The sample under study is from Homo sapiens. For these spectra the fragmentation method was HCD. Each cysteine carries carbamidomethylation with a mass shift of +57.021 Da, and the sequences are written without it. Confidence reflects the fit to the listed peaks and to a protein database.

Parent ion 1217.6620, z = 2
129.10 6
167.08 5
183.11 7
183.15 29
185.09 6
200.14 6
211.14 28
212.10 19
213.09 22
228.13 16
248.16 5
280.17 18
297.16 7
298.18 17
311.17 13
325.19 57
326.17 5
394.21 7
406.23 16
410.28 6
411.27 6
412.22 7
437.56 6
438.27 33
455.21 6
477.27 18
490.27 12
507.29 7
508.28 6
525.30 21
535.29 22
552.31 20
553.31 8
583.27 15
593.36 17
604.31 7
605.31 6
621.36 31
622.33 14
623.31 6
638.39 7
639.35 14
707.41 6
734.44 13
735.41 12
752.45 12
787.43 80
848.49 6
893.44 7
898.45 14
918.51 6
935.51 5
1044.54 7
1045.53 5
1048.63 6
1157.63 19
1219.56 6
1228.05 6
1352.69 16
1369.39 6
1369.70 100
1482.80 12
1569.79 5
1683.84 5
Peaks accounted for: {"y(13)": 1369.70, "y(8)": 787.43, "internal PLN": 325.19, "internal PLNL": 438.27, "b(6)-NH3": 621.36, "internal PLNLN": 552.31, "y(11)": 1157.63, "internal LSP-H2O": 280.17, "y(5)": 477.27, "internal LSP": 298.18, "y(4)": 406.23, "y(13)-NH3": 1352.69, "internal PDIEQ": 583.27, "internal PLNLNS": 639.35, "y(9)-NH3": 898.45, "internal PNV": 311.17, "b(7)-NH3": 734.44, "y(14)": 1482.80, "b(6)": 638.39, "internal SPLN": 412.22, "y(10)": 1044.54, "b(8)-NH3": 848.49, "internal PDIE": 455.21, "y(1)-H2O": 129.10, "b(4)": 411.27, "y(15)": 1569.79, "internal IPD": 326.17, "y(2)": 248.16, "b(9)-NH3": 935.51, "y(16)": 1683.84}
Best match: ILSPLNLNSIPDIEQPNVASATK
Reliability: confident, 98%
Close rivals: none in contention
Modified residues: none
Molecular formula: C107H180N28O36
Calculated monoisotopic mass: 2433.3115 Da
Precursor mass error: -0.8 ppm
Share of listed intensity explained: 61%
Cleavages seen: 12 of 22
Source protein: Arrestin domain-containing protein 1 (ARRDC1, Q8N5I2)
Location: 132-154
Protein's organism: Homo sapiens
Observed mass: 2433.309 Da
Residues the ladder does not order: I1-P4, L5-N6, P11-D12, E14-Q15, P16-V18, S20-A21, T22-K23